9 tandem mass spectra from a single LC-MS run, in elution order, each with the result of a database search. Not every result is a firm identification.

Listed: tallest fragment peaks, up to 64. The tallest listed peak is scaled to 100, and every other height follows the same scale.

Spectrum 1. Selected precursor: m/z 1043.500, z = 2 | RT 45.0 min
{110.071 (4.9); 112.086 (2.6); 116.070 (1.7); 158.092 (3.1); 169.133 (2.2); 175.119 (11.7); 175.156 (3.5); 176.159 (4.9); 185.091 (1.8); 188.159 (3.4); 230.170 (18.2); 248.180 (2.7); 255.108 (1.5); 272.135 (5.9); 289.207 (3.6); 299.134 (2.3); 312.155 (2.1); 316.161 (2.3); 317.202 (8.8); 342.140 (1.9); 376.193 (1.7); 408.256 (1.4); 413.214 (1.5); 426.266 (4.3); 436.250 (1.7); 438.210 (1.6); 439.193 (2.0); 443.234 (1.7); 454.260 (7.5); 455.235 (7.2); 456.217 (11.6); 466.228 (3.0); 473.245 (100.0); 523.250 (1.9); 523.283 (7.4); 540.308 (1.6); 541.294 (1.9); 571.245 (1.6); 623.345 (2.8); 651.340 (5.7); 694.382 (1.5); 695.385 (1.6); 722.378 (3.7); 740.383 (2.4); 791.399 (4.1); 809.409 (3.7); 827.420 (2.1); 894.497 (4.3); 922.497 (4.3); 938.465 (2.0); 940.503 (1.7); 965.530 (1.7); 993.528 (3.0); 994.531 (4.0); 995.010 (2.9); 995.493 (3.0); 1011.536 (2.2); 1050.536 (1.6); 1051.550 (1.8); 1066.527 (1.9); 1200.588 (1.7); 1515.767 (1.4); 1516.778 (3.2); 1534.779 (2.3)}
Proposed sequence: (tmt)-SHSQAS(ph)LAGPGPVDPSNR
Chance of being right: 0.80
Lower-ranked matches: (tmt)-SHS(ph)QASLAGPGPVDPSNR - 0.15
Same sequence; the site is what is uncertain.
Peaks accounted for (first sequence):
  175.119 y1
  376.193 y3
  473.245 y4
  938.465 y9
  995.493 y10
  1066.527 y11
  317.202 b1
  454.260 b2
  541.294 b3
  740.383 b5
  158.092 y1-NH3
  272.135 y2-NH3
  455.235 y4-H2O
  456.217 y4-NH3
  571.245 y5-NH3
  436.250 b2-H2O
  523.283 b3-H2O
  651.340 b4-H2O
  722.378 b5-H2O
  809.409 b6-H3PO4
  922.497 b7-H3PO4
  993.528 b8-H3PO4
  1515.767 b14-H3PO4
  289.207 a1
  426.266 a2
  185.091 int(PS)
  299.134 int(PSN)
  312.155 int(PVD)
  466.228 int(PGPVD)
  110.071 imm(H)
  112.086 imm(R-NH3)
  230.170 tag ion

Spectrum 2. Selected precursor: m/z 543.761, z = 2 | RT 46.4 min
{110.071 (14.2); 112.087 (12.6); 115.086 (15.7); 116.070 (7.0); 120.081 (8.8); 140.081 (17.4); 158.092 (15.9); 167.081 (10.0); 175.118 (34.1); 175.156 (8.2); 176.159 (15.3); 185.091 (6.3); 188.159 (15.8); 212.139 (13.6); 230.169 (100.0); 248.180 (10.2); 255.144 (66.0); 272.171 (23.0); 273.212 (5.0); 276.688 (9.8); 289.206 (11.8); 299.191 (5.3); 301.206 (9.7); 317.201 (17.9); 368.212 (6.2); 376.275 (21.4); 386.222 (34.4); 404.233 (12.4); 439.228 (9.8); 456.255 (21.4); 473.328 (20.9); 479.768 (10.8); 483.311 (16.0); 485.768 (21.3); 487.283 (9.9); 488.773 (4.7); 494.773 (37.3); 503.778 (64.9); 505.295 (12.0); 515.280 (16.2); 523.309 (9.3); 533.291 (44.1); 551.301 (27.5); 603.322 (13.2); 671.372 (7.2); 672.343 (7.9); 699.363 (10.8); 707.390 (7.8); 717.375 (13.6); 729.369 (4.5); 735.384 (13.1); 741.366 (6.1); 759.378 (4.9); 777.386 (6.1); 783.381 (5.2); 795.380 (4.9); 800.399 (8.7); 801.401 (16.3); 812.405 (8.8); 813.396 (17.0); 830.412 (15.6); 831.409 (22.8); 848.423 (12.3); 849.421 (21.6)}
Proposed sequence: (tmt)-SS(ph)FPSPR
Chance of being right: 0.95
Modified residues: a TMT 6/10/11-plex tag on the N-terminus and phosphorylation on S2
Calculated monoisotopic mass: 1085.5110 Da
Matched intensity: 44%
Residues the ladder does not order: P4-S5
Peaks accounted for:
  175.118 y1
  272.171 y2
  456.255 y4
  603.322 y5
  317.201 b1
  158.092 y1-NH3
  255.144 y2-NH3
  439.228 y4-NH3
  672.343 y6-H3PO4
  386.222 b2-H3PO4
  533.291 b3-H3PO4
  717.375 b5-H3PO4
  289.206 a1
  494.773 p-H3PO4++
  112.087 imm(R-NH3)
  120.081 imm(F)
  230.169 tag ion

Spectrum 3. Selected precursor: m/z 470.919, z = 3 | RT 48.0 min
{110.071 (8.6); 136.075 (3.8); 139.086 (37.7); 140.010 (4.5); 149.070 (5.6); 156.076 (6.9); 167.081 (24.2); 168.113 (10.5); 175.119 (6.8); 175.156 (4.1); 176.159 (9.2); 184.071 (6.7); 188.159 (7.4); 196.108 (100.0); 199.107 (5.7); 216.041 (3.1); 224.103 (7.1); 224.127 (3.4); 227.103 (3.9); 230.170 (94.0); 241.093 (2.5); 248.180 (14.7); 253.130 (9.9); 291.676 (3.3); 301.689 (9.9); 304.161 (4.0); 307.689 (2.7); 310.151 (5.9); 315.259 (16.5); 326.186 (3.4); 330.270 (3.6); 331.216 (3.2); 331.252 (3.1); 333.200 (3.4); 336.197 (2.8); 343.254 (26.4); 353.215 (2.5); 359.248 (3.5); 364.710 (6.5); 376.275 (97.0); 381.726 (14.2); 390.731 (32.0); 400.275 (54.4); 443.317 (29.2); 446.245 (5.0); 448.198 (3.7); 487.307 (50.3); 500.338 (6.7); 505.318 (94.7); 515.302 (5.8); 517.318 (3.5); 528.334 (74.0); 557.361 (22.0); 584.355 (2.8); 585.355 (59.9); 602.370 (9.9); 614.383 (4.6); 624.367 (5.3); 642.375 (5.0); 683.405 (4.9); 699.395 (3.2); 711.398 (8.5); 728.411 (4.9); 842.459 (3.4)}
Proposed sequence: (tmt)-LGAGGGS(ph)PEK(tmt)
Chance of being right: 0.99
Modified residues: a TMT 6/10/11-plex tag on the N-terminus, phosphorylation on S7 and a TMT 6/10/11-plex tag on K10
Calculated monoisotopic mass: 1409.7321 Da
Matched intensity: 65%
Residues the ladder does not order: A3-G4
Peaks accounted for:
  376.275 y1
  505.318 y2
  602.370 y3
  301.689 y3++
  343.254 b1
  400.275 b2
  528.334 b4
  585.355 b5
  642.375 b6
  359.248 y1-NH3
  487.307 y2-H2O
  584.355 y3-H2O
  336.197 y4-H3PO4++
  728.411 y5-H3PO4
  364.710 y5-H3PO4++
  842.459 y7-H3PO4
  624.367 b6-H2O
  711.398 b7-H3PO4
  315.259 a1
  443.317 a3
  500.338 a4
  557.361 a5
  614.383 a6
  199.107 int(PE-CO)
  227.103 int(PE)
  230.170 tag ion

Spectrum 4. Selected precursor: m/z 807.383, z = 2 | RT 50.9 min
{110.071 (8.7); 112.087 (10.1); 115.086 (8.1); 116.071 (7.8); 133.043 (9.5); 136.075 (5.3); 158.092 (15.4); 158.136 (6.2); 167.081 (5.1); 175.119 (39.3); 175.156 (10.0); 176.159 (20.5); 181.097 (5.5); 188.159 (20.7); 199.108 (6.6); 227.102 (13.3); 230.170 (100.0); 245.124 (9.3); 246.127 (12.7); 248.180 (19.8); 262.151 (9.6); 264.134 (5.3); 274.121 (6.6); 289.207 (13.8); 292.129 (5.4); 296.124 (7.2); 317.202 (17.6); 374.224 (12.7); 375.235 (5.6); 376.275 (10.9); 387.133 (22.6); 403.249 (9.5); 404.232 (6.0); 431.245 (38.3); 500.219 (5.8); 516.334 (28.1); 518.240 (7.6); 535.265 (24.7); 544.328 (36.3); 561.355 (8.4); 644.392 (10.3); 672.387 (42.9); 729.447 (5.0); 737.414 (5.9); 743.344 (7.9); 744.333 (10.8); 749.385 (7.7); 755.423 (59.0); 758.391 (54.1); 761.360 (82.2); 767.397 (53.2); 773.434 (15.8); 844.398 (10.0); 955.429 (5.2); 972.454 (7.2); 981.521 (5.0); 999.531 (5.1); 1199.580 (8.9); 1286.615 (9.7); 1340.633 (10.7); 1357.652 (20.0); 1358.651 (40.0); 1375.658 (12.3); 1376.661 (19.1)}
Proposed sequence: (tmt)-SGGLQT(ph)PEC(cam)LSR
Chance of being right: 0.99
Modified residues: a TMT 6/10/11-plex tag on the N-terminus, phosphorylation on T6 and carbamidomethylation on C9
Calculated monoisotopic mass: 1612.7483 Da
Matched intensity: 67%
Residues the ladder does not order: P7-E8
Peaks accounted for:
  175.119 y1
  262.151 y2
  375.235 y3
  535.265 y4
  761.360 y6
  317.202 b1
  374.224 b2
  431.245 b3
  544.328 b4
  672.387 b5
  158.092 y1-NH3
  245.124 y2-NH3
  518.240 y4-NH3
  743.344 y6-H2O
  744.333 y6-NH3
  844.398 y7-H3PO4
  972.454 y8-H3PO4
  1199.580 y11-H3PO4
  755.423 b6-H3PO4
  981.521 b8-H3PO4
  289.207 a1
  403.249 a3
  516.334 a4
  644.392 a5
  758.391 p-H3PO4++
  199.108 int(PE-CO)
  227.102 int(PE)
  246.127 int(C(cam)L-CO)
  274.121 int(C(cam)L)
  387.133 int(PEC(cam))
  500.219 int(PEC(cam)L)
  112.087 imm(R-NH3)
  133.043 imm(C(cam))
  230.170 tag ion

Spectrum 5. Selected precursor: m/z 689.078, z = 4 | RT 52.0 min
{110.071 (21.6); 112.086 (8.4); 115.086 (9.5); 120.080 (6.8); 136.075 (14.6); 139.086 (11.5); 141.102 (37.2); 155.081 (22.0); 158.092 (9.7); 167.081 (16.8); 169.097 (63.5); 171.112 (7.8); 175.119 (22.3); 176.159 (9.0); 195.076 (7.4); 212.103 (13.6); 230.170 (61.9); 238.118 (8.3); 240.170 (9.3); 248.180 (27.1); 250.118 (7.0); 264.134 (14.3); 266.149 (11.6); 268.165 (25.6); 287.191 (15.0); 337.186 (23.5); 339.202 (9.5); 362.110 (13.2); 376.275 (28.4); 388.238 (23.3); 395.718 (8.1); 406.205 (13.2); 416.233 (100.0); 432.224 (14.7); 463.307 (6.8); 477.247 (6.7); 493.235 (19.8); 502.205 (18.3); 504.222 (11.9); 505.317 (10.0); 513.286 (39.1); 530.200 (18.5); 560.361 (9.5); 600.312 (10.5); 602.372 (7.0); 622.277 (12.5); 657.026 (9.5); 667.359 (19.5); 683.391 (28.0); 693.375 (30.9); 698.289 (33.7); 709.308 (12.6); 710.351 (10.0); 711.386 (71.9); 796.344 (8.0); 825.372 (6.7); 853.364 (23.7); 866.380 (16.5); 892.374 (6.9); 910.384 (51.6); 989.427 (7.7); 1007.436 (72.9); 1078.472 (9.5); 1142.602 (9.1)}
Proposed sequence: (tmt)-GEPPTPPS(ph)PAPAPAVAPGGSSESSSGR
Chance of being right: 0.90
Lower-ranked matches: (tmt)-GEPPT(ph)PPSPAPAPAVAPGGSSESSSGR - 0.05
Same sequence; the site is what is uncertain.
Modified residues: a TMT 6/10/11-plex tag on the N-terminus and phosphorylation on S8
Calculated monoisotopic mass: 2752.2908 Da
Matched intensity: 71%
Residues the ladder does not order: P4-T5, P6-V15, S24-G26
Peaks accounted for (first sequence):
  175.119 y1
  406.205 y4
  493.235 y5
  622.277 y6
  709.308 y7
  796.344 y8
  853.364 y9
  910.384 y10
  1007.436 y11
  504.222 y11++
  1078.472 y12
  287.191 b1
  416.233 b2
  513.286 b3
  711.386 b5
  158.092 y1-NH3
  238.118 y5-H2O++
  892.374 y10-H2O
  989.427 y11-H2O
  693.375 b5-H2O
  1142.602 b10-H3PO4
  388.238 a2
  683.391 a5
  141.102 int(PA-CO)
  155.081 int(PG)
  169.097 int(PA)
  171.112 int(AV)
  212.103 int(PGG)
  266.149 int(PAP)
  268.165 int(PAV)
  337.186 int(PAPA)
  339.202 int(APAV)
  362.110 int(PPS(ph))
  530.200 int(PPS(ph)PA)
  112.086 imm(R-NH3)
  230.170 tag ion

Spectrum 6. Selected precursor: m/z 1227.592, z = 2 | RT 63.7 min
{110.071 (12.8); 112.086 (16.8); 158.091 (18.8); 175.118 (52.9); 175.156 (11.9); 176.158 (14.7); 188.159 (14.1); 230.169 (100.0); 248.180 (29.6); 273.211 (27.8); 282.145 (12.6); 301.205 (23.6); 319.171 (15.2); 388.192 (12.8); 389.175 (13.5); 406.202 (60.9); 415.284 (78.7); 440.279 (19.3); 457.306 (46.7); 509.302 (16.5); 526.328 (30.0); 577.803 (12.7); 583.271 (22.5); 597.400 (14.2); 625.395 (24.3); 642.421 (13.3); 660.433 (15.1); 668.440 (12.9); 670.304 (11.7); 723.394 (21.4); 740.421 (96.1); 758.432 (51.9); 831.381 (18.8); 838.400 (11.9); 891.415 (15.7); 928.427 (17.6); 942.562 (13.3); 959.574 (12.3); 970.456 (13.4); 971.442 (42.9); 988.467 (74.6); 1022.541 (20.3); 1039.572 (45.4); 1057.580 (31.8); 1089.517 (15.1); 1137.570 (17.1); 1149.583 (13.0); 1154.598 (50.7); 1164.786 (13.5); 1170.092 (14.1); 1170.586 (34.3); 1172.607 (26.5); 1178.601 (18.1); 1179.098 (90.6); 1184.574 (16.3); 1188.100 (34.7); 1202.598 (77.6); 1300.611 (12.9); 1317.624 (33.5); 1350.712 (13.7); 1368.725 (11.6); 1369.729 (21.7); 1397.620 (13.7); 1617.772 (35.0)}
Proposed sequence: (tmt)-ARS(ph)VDALDDLTPPSTAESGSR
Chance of being right: 0.99
Modified residues: a TMT 6/10/11-plex tag on the N-terminus and phosphorylation on S3
Calculated monoisotopic mass: 2453.1638 Da
Matched intensity: 57%
Residues the ladder does not order: S3-D5, A6-D8, P13-E17, G19-S20
Peaks accounted for:
  175.118 y1
  319.171 y3
  406.202 y4
  891.415 y9
  988.467 y10
  1089.517 y11
  1202.598 y12
  1317.624 y13
  301.205 b1
  457.306 b2
  838.400 b5
  158.091 y1-NH3
  388.192 y4-H2O
  389.175 y4-NH3
  970.456 y10-H2O
  971.442 y10-NH3
  1184.574 y12-H2O
  1300.611 y13-NH3
  440.279 b2-NH3
  526.328 b3-H3PO4
  625.395 b4-H3PO4
  740.421 b5-H3PO4
  1039.572 b8-H3PO4
  1154.598 b9-H3PO4
  1368.725 b11-H3PO4
  273.211 a1
  1178.601 p-H3PO4++
  282.145 int(PPS)
  583.271 int(PPSTAE)
  112.086 imm(R-NH3)
  230.169 tag ion

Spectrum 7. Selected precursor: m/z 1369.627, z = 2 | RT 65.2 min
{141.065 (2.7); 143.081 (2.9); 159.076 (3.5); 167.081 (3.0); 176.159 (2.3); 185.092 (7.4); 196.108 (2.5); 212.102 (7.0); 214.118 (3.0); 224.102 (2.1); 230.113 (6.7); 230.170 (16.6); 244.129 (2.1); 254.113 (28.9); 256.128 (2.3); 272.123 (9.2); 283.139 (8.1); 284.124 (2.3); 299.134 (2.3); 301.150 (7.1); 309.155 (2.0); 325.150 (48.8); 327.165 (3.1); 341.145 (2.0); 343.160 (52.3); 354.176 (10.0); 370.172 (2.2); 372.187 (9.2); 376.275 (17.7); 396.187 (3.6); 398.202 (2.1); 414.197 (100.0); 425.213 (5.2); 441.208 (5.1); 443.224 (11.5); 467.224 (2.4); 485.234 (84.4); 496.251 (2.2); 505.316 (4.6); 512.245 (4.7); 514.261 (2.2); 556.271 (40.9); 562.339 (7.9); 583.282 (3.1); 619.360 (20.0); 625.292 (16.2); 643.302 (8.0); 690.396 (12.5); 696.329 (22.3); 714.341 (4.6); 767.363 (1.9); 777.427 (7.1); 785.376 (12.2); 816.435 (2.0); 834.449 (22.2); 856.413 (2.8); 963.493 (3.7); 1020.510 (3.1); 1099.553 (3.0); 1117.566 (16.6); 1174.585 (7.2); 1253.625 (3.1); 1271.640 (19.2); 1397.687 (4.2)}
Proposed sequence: (ac)-AASAAAASAAAASAASGS(ph)PGPGEGSAGGEK(tmt)
Chance of being right: 0.95
Modified residues: acetylation on the N-terminus, phosphorylation on S18 and a TMT 6/10/11-plex tag on K30
Calculated monoisotopic mass: 2737.2395 Da
Matched intensity: 89%
Residues the ladder does not order: A1-A2, A12-S18
Peaks accounted for:
  376.275 y1
  505.316 y2
  562.339 y3
  619.360 y4
  690.396 y5
  777.427 y6
  834.449 y7
  963.493 y8
  1020.510 y9
  1117.566 y10
  1174.585 y11
  1271.640 y12
  185.092 b2
  272.123 b3
  343.160 b4
  414.197 b5
  485.234 b6
  556.271 b7
  643.302 b8
  714.341 b9
  785.376 b10
  856.413 b11
  816.435 y7-H2O
  1099.553 y10-H2O
  1253.625 y12-H2O
  1397.687 y14-H3PO4
  167.081 b2-H2O
  254.113 b3-H2O
  325.150 b4-H2O
  396.187 b5-H2O
  467.224 b6-H2O
  625.292 b8-H2O
  696.329 b9-H2O
  767.363 b10-H2O
  244.129 a3
  141.065 int(AS-H2O)
  143.081 int(AA)
  159.076 int(AS)
  212.102 int(GPG)
  214.118 int(AAA)
  230.113 int(ASA)
  284.124 int(PGE)
  301.150 int(ASAA)
  309.155 int(PGPG)
  341.145 int(GPGE)
  230.170 tag ion

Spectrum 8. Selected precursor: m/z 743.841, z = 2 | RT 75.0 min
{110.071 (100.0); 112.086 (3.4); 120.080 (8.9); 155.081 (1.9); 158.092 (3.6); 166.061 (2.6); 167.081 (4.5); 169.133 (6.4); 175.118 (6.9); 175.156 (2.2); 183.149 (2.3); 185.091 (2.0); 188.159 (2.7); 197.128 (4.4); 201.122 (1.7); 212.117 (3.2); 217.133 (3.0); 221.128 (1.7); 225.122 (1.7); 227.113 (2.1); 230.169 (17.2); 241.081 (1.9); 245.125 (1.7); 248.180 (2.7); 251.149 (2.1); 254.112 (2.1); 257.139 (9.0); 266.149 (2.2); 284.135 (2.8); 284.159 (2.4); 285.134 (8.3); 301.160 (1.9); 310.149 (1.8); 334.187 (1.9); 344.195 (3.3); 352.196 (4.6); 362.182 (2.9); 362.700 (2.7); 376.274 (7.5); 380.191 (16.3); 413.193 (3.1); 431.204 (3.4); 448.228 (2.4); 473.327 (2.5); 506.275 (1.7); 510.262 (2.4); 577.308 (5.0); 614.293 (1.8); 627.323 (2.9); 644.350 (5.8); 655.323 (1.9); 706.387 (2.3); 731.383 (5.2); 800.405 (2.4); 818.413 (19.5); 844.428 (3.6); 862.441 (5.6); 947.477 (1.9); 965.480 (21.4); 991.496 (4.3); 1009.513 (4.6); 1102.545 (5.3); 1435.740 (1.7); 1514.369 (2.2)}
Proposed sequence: (ac)-SIHFSS(ph)PVFTSR
Chance of being right: 0.95
Modified residues: acetylation on the N-terminus and phosphorylation on S6
Calculated monoisotopic mass: 1485.6653 Da
Matched intensity: 54%
Residues the ladder does not order: S1-H3, F4-S5, P7-V8, F9-S11
Peaks accounted for:
  175.118 y1
  510.262 y4
  706.387 y6
  380.191 b3
  614.293 b5
  158.092 y1-NH3
  245.125 y2-NH3
  862.441 y8-H3PO4
  1009.513 y9-H3PO4
  225.122 b2-H2O
  362.182 b3-H2O
  352.196 a3
  169.133 int(PV-CO)
  197.128 int(PV)
  251.149 int(IH)
  257.139 int(HF-CO)
  285.134 int(HF)
  344.195 int(PVF)
  110.071 imm(H)
  112.086 imm(R-NH3)
  120.080 imm(F)

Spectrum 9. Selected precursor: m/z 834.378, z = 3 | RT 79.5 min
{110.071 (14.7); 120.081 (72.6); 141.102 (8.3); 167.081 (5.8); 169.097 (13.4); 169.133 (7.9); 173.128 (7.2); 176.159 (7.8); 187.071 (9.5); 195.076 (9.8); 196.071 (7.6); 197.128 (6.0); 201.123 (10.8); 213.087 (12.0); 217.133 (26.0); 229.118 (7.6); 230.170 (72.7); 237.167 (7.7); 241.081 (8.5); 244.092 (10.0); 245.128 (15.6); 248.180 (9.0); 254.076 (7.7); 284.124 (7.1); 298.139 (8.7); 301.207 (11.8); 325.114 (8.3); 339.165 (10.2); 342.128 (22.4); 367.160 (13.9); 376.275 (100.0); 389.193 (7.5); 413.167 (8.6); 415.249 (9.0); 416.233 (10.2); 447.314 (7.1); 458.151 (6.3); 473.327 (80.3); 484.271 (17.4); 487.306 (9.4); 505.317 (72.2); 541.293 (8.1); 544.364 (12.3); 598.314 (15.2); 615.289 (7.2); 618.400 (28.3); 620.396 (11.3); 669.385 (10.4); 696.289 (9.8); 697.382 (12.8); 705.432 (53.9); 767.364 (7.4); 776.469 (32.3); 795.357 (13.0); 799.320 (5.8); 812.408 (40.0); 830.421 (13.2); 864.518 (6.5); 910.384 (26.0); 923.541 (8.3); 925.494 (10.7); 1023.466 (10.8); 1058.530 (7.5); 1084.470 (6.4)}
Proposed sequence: (tmt)-ANS(ph)GGVDLDS(ph)SGEFASIEK(tmt)
Chance of being right: 0.55
Lower-ranked matches: (tmt)-ANS(ph)GGVDLDSS(ph)GEFASIEK(tmt) - 0.40
Same sequence; the site is what is uncertain.
Peaks accounted for (first sequence):
  376.275 y1
  505.317 y2
  618.400 y3
  705.432 y4
  776.469 y5
  923.541 y6
  301.207 b1
  415.249 b2
  696.289 b5
  795.357 b6
  910.384 b7
  1023.466 b8
  487.306 y2-H2O
  484.271 b3-H3PO4
  541.293 b4-H3PO4
  598.314 b5-H3PO4
  697.382 b6-H3PO4
  812.408 b7-H3PO4
  925.494 b8-H3PO4
  767.364 a6
  173.128 int(SI-CO)
  187.071 int(GE)
  201.123 int(SI)
  229.118 int(DL)
  120.081 imm(F)
  230.170 tag ion

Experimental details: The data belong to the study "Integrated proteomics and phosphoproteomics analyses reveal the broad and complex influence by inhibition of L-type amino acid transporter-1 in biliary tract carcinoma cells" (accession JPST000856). Sample origin: Homo sapiens. Proteolysis: trypsin. Acquisition was done on Q Exactive.